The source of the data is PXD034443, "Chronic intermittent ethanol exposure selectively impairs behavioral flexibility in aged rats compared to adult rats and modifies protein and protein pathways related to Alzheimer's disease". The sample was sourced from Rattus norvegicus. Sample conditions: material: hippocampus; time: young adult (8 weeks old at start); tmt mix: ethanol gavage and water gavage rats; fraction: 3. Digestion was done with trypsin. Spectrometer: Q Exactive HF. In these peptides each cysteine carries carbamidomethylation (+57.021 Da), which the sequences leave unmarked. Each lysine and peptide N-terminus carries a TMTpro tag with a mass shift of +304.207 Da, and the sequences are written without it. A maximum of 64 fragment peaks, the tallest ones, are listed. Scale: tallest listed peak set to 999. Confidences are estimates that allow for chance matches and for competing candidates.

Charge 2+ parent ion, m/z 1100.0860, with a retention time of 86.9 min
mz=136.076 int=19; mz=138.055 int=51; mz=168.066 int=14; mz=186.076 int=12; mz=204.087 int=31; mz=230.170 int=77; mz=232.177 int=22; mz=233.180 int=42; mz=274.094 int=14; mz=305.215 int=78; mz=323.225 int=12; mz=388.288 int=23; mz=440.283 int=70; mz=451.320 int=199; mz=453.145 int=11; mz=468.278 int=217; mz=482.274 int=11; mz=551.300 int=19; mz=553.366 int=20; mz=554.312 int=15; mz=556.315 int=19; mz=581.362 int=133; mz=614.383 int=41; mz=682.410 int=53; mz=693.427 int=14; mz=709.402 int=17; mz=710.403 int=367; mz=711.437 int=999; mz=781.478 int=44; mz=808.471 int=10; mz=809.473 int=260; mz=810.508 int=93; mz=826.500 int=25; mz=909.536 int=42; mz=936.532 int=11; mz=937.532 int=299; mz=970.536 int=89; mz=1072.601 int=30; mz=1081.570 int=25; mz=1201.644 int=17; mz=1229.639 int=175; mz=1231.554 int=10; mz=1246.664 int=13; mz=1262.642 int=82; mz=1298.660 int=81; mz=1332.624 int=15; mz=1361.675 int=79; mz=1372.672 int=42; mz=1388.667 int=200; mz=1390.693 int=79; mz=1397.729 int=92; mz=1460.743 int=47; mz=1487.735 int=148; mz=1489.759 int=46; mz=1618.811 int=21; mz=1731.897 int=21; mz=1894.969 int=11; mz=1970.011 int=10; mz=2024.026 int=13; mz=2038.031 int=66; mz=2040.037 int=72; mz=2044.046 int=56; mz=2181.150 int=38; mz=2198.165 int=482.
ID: YLEVQYECVPYK, 0.99
PTMs: only the fixed ones
Molecular formula: C90[13C]14H157N17[15N]4O28S
Calculated mass: 2198.1579 Da
Share of listed intensity explained: 65%
From protein: Adhesion G protein-coupled receptor L3 (Adgrl3, Q9Z173)
Residues: 184-195
Stretches of unproven order: Y6-E7
Explained peaks:
- 136.076: imm(Y)
- 305.215: intact tag
- 440.283: a1
- 451.320: y1
- 453.145: int YEC
- 468.278: b1
- 553.366: a2
- 581.362: b2
- 614.383: y2
- 682.410: a3
- 693.427: y3-H2O
- 710.403: b3
- 711.437: y3
- 781.478: a4
- 809.473: b4
- 810.508: y4
- 909.536: a5
- 937.532: b5
- 970.536: y5
- 1081.570: y6-H2O
- 1201.644: a7
- 1229.639: b7
- 1262.642: y7
- 1390.693: y8
- 1489.759: y9
- 1618.811: y10
- 1731.897: y11